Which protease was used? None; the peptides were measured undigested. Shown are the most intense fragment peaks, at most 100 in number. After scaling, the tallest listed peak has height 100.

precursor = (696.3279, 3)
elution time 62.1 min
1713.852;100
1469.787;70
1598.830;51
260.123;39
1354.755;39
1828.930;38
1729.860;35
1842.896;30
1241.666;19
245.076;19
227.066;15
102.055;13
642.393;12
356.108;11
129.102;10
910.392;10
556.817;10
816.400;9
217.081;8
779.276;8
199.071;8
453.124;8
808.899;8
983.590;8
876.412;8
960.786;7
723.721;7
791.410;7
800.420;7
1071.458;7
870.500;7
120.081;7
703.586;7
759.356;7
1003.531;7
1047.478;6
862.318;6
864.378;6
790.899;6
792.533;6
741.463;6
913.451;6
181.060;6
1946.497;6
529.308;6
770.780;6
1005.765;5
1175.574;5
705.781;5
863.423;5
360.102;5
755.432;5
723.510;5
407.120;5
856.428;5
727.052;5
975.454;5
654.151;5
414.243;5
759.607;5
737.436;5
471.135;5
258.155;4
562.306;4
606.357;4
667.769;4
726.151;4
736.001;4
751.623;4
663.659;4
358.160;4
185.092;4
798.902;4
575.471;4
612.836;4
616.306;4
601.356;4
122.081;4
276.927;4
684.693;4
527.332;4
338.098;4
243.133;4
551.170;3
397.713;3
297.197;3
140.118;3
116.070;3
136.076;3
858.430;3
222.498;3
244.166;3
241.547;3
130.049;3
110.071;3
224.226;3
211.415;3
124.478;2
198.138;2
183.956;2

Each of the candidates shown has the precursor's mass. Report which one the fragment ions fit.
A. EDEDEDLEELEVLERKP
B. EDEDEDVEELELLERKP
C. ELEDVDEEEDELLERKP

Choose A, EDEDEDLEELEVLERKP. Matches (b and y ions) = 15 for A, 10 for B and 5 for C.

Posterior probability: 99%
Identified fragments:
a(1)	102.055
y(1)	116.070
a(2)	217.081
b(2)-H2O	227.066
internal LE	243.133
y(2)	244.166
b(2)	245.076
b(3)-H2O	356.108
internal EDL	358.160
internal DED	360.102
internal ERK	414.243
b(4)-H2O	471.135
internal LERK	527.332
y(4)	529.308
y(9)++	556.817
y(10)-NH3++	612.836
y(5)	642.393
y(6)	741.463
y(13)-H2O++	790.899
y(13)-NH3++	791.410
y(7)	870.500
y(15)-NH3++	913.451
y(8)	983.590
y(10)	1241.666
y(11)	1354.755
y(12)	1469.787
y(13)	1598.830
y(14)	1713.852
y(15)	1842.896